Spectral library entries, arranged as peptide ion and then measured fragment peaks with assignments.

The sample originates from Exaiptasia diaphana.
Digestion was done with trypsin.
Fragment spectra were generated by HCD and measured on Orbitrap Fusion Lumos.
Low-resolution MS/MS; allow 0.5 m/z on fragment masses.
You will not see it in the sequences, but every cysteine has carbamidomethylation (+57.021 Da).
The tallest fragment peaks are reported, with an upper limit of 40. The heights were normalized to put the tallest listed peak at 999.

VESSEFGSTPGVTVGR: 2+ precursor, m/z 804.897
129.11 937
130.08 365
136.03 305
147.14 274
167.12 229
173.07 229
175.19 399 y1
199.19 259
201.11 549 a2
218.20 240
229.17 487 b2
231.15 225
244.31 275
262.15 312
286.21 277
310.28 316
432.26 310 y4
433.15 200
582.10 257
588.32 235 y6
607.45 230
676.19 221
682.34 215
685.47 810 y7
686.40 342 y7 M+1
691.98 214
776.52 224
777.37 278
786.46 384 y8
787.38 332
858.27 199
873.58 421 y9
930.58 999 y10
931.59 466 y10 M+1
992.61 746
1077.72 806 y11
1078.63 378 y11 M+1
1206.68 348 y12
1207.69 247 y12 M+1
1380.63 293 y14
Probability correct: 0.99

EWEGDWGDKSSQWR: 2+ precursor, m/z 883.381
129.80 365
130.74 362
157.74 309
159.81 369
175.84 331
187.81 160
270.77 327
284.71 178
288.76 492
298.69 561
299.70 155
302.66 187
316.68 288
359.62 156
361.66 204
427.59 167
489.62 154
575.68 588 y9²⁺
576.64 272
661.77 521 y11²⁺
663.55 536 y5
664.61 190 y5 M+1
717.56 199
725.93 289 y12²⁺
726.64 204
791.57 731 y6
792.62 250 y6 M+1
818.83 258 y13²⁺
865.73 242
874.37 512 prec-H2O²⁺
875.16 469
906.53 274 y7
963.60 999 y8
964.61 420 y8 M+1
1149.64 715 y9
1150.64 343 y9 M+1
1264.66 156 y10
1321.70 439 y11
1322.70 249 y11 M+1
1450.71 184 y12
Probability correct: 0.99